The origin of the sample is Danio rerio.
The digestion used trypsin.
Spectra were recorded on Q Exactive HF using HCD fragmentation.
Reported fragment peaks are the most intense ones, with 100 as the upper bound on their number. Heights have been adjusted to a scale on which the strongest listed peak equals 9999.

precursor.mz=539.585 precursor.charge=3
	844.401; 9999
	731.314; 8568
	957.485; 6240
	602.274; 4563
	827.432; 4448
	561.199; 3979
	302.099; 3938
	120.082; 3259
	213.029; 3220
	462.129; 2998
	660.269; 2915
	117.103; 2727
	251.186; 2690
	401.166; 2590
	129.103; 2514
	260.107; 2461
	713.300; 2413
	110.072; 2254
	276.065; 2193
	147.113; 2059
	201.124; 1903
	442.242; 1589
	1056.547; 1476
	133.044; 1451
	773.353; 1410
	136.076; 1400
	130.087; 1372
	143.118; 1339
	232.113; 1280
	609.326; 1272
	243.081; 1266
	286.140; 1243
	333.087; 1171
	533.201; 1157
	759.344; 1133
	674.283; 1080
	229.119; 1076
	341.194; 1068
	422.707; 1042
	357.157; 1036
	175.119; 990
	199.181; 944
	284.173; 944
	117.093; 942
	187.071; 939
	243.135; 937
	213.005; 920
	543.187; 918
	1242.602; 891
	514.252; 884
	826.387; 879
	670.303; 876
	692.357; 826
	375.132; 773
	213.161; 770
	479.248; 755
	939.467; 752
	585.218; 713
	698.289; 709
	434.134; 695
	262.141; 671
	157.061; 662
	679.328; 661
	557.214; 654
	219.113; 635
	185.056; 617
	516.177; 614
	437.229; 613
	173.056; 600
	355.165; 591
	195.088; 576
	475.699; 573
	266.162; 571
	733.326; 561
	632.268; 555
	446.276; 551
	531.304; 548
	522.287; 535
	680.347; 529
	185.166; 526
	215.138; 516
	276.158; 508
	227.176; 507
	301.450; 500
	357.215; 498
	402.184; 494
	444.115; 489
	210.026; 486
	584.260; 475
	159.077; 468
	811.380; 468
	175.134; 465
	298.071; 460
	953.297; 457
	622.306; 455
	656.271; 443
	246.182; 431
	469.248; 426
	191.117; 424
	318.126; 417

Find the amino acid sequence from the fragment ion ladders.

The precursor is at m/z 539.585, its charge is 3+, and its neutral mass is 1615.733 Da.

From the C-terminus, the y series, with water plus one proton (19.018) as its origin:
y1 147.113: +128.095 = K
y2 284.173: +137.060 = H
y3 341.194: +57.021 = G
y4 442.242: +101.048 = T
y5 602.274: +160.032 = C(+57.02)
y6 731.314: +129.040 = E
y7 844.401: +113.087 = L/I
y8 957.485: +113.084 = L/I
y9 1056.547: +99.062 = V
End of the y ladder to MH+: 560.19 = a stretch that the mass alone does not identify

b series (read from the N-terminus; start 1.007, a proton):
b2 260.107: +259.100 = possibly C(+57.02) + V, or M + Q (order not shown)
b3 375.132: +115.025 = D
b(n) 561.199: +186.067 = possibly W, or A + D, or E + G (order not shown)
b(n) 660.269: +99.070 = V
b(n) 773.353: +113.084 = L/I

What the steps support is {259.100}D{186.067}VLLEC(+57.02)TGHK; they leave the rest open. Any L could be I.

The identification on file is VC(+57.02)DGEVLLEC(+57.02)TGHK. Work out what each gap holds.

VC(+57.02) weighs 259.099, for the gap of 259.100.
GE weighs 186.064, for the gap of 186.067.
Whole peptide: calculated 1615.733 Da, measured 1615.733.

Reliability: near certain
Peak identities: {"844.40": "y7", "731.31": "y6", "957.49": "y8", "602.27": "y5", "561.20": "b5", "302.10": "internal DGE", "462.13": "internal C(+57.02)DGE", "660.27": "b6", "401.17": "internal DGEV", "129.10": "y1-H2O", "260.11": "b2", "713.30": "y6-H2O", "110.07": "imm(H)", "276.07": "internal C(+57.02)D", "147.11": "y1", "201.12": "internal EV-CO", "442.24": "y4", "1056.55": "y9", "133.04": "imm(C(cam))", "773.35": "b7", "130.09": "y1-NH3", "232.11": "a2", "286.14": "internal GEV", "333.09": "internal C(+57.02)DG", "533.20": "a5", "759.34": "y13^2+", "229.12": "internal EV", "341.19": "y3", "422.71": "y7^2+", "357.16": "y6-H2O^2+", "199.18": "internal LL-CO", "284.17": "y2", "187.07": "internal GE", "243.14": "internal LE", "543.19": "b5-H2O", "826.39": "y7-H2O", "375.13": "b3", "213.16": "internal VL", "479.25": "y8^2+", "939.47": "y8-H2O", "679.33": "y12^2+", "173.06": "internal DG", "195.09": "internal GH", "266.16": "y2-H2O", "632.27": "a6", "185.17": "internal VL-CO", "215.14": "internal LE-CO", "227.18": "internal LL", "584.26": "y5-H2O", "159.08": "internal TG"}